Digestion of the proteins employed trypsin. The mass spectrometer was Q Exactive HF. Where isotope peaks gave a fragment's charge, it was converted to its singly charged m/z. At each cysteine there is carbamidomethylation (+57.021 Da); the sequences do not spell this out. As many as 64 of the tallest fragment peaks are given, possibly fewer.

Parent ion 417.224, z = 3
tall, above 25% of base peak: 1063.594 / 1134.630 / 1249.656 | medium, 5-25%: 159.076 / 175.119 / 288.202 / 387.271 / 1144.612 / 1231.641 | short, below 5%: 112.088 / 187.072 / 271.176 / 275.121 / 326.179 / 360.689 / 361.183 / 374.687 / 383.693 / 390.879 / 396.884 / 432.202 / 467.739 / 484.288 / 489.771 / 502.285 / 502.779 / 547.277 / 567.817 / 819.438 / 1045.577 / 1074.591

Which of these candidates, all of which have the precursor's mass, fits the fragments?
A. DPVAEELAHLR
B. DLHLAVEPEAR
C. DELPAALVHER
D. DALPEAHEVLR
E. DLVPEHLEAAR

It is D, DALPEAHEVLR.

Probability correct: 0.95
Peaks accounted for: imm(R-NH3) at 112.088, a2 at 159.076, y1 at 175.119, b2 at 187.072, y2-NH3 at 271.176, y2 at 288.202, y3 at 387.271, b8(2+) at 432.202, y10(2+) at 567.817, y9-H2O at 1045.577, y9 at 1063.594, y10 at 1134.630, prec at 1249.656